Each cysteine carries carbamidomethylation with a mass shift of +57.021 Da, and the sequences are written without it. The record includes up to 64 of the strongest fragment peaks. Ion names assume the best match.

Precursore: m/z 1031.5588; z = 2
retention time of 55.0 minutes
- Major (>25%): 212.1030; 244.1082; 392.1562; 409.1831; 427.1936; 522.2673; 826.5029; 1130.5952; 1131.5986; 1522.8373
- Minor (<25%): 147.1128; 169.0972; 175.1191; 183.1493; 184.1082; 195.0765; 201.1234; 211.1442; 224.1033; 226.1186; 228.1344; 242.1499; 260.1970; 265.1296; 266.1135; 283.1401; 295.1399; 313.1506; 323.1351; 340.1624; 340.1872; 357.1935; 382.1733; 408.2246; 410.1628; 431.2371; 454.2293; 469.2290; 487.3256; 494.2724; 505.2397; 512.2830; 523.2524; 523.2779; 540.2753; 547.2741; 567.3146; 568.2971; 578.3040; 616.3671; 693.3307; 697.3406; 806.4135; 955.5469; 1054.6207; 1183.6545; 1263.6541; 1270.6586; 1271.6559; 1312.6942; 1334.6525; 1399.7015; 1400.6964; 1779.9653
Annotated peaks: 1522.8373 y13; 409.1831 b5-18; 212.1030 b2; 826.5029 y7; 522.2673 b6-18; 427.1936 b5; 266.1135 b3-17; 340.1624 b4; 323.1351 b4-17; 226.1186 int PAG; 195.0765 b2-17; 183.1493 int IP-28; 283.1401 b3; 512.2830 a6; 265.1296 b3-18; 340.1872 int PLE; 469.2290 int PLEE; 410.1628 b5-17; 697.3406 int PLEEVE; 955.5469 y8; 211.1442 int IP; 454.2293 int PIEN; 540.2753 b6; 567.3146 int PIENI; 313.1506 int PAGS; 568.2971 int PLEEV; 1183.6545 y10; 1779.9653 y16; 260.1970 y2; 228.1344 int NI; 1312.6942 y11; 487.3256 y4; 201.1234 int SI; 184.1082 a2; 616.3671 y5; 169.0972 int PA; 1054.6207 y9; 147.1128 y1; 523.2524 b6-17
Suggested sequence: NPAGSIPLEEVEPIENILK
Assignment confidence: near certain, 99%
PTMs: none
Elemental formula: C92H152N22O31
Protein match: Glutamate synthase [NADPH] large chain (gltB, B6EKZ4)
Residues: 864-882
Species: Aliivibrio salmonicida
Probable co-eluting peptide: WGLLQEGM(ox)PNLLDFQQR [z=2] - 175.1191 y1; 244.1082 b2; 357.1935 b3; 431.2371 y3; 578.3040 y4; 693.3307 y5; 806.4135 y6; 1130.5952 y9; 1334.6525 y11

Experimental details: This one is from Aliivibrio salmonicida LFI1238. Sample conditions: strain: LFI1238; medium: minimal medium with 1% beta-chitin as sole carbon source; time: mid-exponential phase. The digestion used trypsin. MS/MS on Q Exactive, fragmentation by HCD.